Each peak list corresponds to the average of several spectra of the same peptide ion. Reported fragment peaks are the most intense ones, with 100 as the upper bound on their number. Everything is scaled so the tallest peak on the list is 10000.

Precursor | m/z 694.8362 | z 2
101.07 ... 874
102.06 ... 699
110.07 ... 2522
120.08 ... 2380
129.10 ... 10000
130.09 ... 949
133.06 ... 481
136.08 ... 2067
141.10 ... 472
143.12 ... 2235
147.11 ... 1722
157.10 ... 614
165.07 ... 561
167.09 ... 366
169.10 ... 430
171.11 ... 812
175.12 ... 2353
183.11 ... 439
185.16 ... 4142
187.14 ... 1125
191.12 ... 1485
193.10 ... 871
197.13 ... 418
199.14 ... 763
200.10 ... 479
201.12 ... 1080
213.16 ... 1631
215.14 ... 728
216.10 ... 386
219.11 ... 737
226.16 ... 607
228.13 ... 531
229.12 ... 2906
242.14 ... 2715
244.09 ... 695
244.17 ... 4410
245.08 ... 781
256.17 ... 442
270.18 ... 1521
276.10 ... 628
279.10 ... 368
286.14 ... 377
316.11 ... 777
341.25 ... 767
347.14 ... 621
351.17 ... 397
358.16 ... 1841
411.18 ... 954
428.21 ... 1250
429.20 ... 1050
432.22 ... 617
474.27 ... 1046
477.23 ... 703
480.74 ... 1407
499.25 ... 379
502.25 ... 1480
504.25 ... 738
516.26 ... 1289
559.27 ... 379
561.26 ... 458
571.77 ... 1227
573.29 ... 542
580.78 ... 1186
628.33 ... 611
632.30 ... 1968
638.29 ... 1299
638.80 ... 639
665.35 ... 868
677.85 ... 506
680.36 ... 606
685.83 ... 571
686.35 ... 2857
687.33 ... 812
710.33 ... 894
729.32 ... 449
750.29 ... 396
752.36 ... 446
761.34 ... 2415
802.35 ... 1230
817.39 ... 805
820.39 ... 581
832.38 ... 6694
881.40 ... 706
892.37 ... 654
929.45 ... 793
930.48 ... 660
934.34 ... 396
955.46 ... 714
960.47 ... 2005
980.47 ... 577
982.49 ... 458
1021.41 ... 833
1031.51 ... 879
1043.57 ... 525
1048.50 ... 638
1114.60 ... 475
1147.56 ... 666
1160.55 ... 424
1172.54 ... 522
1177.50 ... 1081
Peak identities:
ion	m/z
y1+ +R	175.12
y3+ +QE	432.22
y4+ +E	561.26
y5+ +A	632.30
y6+ +E	761.34
y7+ +A	832.38
y8+ +K	960.47
y8++	480.74
y9+ +A	1031.51
y9++	516.26
y10+ +E	1160.55
y10++	580.78
y11++ +D	638.29
b2+ +LD	229.12
b3+ +E	358.16
b4+ +A	429.20
b6+ +KA	628.33
y10-H2O++	571.77
b4-H2O+	411.18
a2+	201.12
parent-H2O++	685.83
internal DEA	316.11
imm. Q	101.07
imm. E	102.06
y11++ isotope	638.80
Assignment: LDEAKAEAEQER
Est. probability: 99%
Elemental formula: C56H93N17O24 | Protein's organism: Escherichia coli

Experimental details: The origin of the sample is Escherichia coli. The experiment used HCD for fragmentation.